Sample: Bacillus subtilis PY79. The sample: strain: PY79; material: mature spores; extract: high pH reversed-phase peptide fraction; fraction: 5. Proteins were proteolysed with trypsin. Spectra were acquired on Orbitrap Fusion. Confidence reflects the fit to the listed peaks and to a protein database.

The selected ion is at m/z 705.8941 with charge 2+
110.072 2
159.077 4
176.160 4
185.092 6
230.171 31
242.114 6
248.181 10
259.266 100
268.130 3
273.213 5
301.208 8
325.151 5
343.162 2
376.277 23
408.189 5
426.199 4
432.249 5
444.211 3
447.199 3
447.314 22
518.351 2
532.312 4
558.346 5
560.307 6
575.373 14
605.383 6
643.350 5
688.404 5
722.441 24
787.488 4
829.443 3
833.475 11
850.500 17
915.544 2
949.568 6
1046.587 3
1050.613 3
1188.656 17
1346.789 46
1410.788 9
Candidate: (tmt)-AMQM(ox)VSAAK(tmt)
Conf.: 0.99
Alternatives: none found
Matched intensity: 33%
Bonds covered: 7 of 8
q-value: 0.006
Taxon: Bacillus subtilis
Residues the ladder does not order: M4-V5
Identified fragments:
| m/z | ion |
|---|---|
| 230.171 | intact tag |
| 273.213 | a1 |
| 301.208 | b1 |
| 376.277 | y1 |
| 432.249 | b2 |
| 447.314 | y2 |
| 518.351 | y3 |
| 532.312 | a3 |
| 560.307 | b3 |
| 605.383 | y4 |
| 787.488 | y6-CH4SO |
| 829.443 | b6-CH4SO |
| 833.475 | y6-H2O |
| 915.544 | y7-CH4SO |
| 1046.587 | y8-CH4SO |
| 1410.788 | prec |